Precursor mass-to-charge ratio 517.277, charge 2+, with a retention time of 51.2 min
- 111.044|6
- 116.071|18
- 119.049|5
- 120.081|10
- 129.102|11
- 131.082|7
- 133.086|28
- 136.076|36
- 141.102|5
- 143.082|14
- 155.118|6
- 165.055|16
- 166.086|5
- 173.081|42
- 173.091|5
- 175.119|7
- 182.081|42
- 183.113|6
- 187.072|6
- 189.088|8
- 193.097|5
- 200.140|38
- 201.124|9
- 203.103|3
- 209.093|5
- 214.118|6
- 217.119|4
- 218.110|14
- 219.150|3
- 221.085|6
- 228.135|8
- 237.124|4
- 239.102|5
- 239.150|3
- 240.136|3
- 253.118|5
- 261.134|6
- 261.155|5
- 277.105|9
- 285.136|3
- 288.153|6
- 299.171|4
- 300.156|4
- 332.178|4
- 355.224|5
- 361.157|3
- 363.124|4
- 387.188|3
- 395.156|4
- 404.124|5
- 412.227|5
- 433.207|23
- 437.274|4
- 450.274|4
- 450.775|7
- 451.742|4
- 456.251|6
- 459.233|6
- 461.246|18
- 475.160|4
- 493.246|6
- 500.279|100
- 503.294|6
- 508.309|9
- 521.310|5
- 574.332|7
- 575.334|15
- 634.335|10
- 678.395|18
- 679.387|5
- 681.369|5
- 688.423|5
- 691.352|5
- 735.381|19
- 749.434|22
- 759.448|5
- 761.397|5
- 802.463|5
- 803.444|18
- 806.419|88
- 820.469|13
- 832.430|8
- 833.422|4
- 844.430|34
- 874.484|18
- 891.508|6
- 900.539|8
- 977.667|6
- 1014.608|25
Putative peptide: NIATMSIQR (confidence 95%)
Modifications: none
Formula: C42H76N14O14S
Calculated mass: 1032.5386 Da
Matched intensity: 18%
Backbone bonds with an ion: 5 of 8
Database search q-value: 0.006
Protein match: AP-3 complex subunit beta-1 (AP3B1, O00203)
Species: Homo sapiens
Precursor neutral mass: 1032.539 Da
Annotated peaks:
- y1 +R, 175.119
- y4 +SIQ, 503.294
- y5 +M, 634.335
- y6 +T, 735.381
- y7 +A, 806.419
- b2 +NI, 228.135
- b3 +A, 299.171
- y8-NH3 2+, 451.742
- a2, 200.140

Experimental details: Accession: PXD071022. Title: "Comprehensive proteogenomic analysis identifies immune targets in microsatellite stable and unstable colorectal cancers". Organism(s): Homo sapiens. The experiment did not involve protease digestion of the sample. Run on Orbitrap Ascend.